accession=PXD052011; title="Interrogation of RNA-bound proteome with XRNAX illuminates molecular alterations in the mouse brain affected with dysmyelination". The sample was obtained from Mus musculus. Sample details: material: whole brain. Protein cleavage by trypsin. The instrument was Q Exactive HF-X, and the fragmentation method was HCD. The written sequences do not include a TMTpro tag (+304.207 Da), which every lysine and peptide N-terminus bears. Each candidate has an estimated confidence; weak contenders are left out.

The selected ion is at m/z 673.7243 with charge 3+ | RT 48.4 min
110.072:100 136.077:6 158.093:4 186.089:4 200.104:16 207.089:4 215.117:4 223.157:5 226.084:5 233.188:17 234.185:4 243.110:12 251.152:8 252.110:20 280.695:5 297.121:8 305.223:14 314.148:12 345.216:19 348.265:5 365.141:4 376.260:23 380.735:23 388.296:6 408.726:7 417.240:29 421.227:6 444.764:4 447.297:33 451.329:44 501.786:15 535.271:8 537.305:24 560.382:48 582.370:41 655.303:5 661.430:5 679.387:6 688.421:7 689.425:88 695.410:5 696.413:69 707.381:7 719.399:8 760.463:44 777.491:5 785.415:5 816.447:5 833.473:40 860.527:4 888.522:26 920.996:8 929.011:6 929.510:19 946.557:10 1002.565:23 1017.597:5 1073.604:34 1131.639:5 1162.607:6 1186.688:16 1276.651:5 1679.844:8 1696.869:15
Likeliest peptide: AALEAQNALHNMK
How sure: 99%
Theoretical neutral mass: 2018.1228 Da
Precursor mass error: +14.0 ppm
Bonds covered: 12 of 12
Protein: CUGBP Elav-like family member 1 (Celf1, P28659)
Organism: Mus musculus
Precursor neutral mass: 2018.151 Da
Residues whose order the peaks leave open: none
Peak labels:
- 110.072: imm H
- 158.093: int(NA-CO)
- 186.089: int(NA)
- 200.104: int(AQ)
- 215.117: int(QN-CO)
- 223.157: int(LH-CO)
- 243.110: int(QN)
- 251.152: int(LH)
- 252.110: int(HN)
- 314.148: int(AQN)
- 348.265: a1
- 376.260: b1
- 408.726: y4-NH3^2
- 417.240: y4^2
- 447.297: b2
- 451.329: y1
- 560.382: b3
- 582.370: y2
- 661.430: a4
- 679.387: y3-NH3
- 689.425: b4
- 696.413: y3
- 719.399: b11^2
- 760.463: b5
- 816.447: y4-NH3
- 833.473: y4
- 860.527: a6
- 888.522: b6
- 946.557: y5
- 1002.565: b7
- 1017.597: y6
- 1073.604: b8
- 1131.639: y7
- 1186.688: b9